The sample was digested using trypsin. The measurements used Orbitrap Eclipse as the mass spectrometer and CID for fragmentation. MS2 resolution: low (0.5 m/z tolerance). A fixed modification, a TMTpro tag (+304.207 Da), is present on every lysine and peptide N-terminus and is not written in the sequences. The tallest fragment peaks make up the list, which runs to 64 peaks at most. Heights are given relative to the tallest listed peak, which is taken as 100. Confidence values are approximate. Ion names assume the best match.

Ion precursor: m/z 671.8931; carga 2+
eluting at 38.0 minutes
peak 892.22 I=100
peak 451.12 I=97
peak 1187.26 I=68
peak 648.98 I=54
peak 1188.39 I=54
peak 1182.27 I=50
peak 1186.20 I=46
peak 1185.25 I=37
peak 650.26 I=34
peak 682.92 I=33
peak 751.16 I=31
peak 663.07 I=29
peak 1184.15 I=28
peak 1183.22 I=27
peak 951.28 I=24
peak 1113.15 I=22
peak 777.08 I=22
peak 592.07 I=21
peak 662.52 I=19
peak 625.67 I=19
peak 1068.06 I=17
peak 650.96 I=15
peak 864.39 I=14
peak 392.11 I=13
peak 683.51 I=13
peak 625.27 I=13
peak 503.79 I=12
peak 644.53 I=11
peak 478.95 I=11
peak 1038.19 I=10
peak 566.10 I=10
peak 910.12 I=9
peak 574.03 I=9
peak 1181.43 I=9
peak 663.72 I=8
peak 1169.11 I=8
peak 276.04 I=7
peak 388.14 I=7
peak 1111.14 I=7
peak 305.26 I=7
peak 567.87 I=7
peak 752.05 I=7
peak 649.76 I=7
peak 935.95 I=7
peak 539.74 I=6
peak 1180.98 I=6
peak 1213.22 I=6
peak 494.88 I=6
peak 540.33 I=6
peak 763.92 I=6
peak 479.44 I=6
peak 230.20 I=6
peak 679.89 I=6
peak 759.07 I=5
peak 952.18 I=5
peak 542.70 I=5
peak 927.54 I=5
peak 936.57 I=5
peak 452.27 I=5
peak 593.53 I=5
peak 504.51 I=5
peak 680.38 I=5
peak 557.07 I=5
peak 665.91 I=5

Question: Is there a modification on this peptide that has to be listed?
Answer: None.

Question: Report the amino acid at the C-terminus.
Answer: Lysine [K].

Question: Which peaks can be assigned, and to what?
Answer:
566.10	y2+
680.38	y3+
751.16	y4+
864.39	y5+
951.28	y6+
392.11	b1+
478.95	b2+
592.07	b3+
777.08	b5+
892.22	b6+
574.03	b3-H2O+
759.07	b5-H2O+
451.12	y1+ or a2+
662.52	precursor-H2O++
752.05	y4+ 13C
952.18	y6+ 13C

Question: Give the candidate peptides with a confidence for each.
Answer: SSIANDK
How sure: 99%

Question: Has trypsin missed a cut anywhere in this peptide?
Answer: None present.

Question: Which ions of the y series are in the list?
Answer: y2, y3, y4, y5 and y6.